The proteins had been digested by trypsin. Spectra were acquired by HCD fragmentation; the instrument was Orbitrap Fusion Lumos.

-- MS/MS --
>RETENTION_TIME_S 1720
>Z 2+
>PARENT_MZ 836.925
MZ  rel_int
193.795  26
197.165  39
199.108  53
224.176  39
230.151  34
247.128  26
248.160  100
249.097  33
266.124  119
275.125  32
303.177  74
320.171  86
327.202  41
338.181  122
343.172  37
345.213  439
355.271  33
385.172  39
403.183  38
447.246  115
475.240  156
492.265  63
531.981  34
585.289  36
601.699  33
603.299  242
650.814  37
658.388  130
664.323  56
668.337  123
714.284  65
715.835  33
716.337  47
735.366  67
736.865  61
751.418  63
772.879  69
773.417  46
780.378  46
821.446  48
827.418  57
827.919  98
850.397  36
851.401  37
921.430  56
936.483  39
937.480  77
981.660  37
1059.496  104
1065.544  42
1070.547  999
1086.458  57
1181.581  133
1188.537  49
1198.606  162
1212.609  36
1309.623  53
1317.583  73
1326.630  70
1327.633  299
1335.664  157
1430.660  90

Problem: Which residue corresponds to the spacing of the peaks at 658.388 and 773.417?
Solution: The spacing of 115.029 matches aspartate (D), whose residue mass is 115.027.

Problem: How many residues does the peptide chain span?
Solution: Residue count: 15.

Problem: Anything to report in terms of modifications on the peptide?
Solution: Negative.

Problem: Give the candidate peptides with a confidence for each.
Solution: LSHHQPAEDLLEAGR - very strong

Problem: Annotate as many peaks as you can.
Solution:
247.13  internal-HH-CO
266.12  internal-HQ
275.13  internal-HH
303.18  y3
320.17  b3-H2O
338.18  b3
403.18  internal-HHQ
447.25  a4
475.24  b4
585.29  b5-H2O
603.30  b5
658.39  y6
668.34  y12++
736.87  y13++
773.42  y7
780.38  y14++
827.92  prec-H2O++
1070.55  y10
1181.58  y11-NH3
1198.61  y11
1335.66  y12

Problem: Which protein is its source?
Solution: Uncharacterized protein (CTHT_0060050, G0SEX6, Chaetomium thermophilum), residues 137 to 151.

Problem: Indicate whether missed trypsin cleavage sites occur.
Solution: The peptide contains none.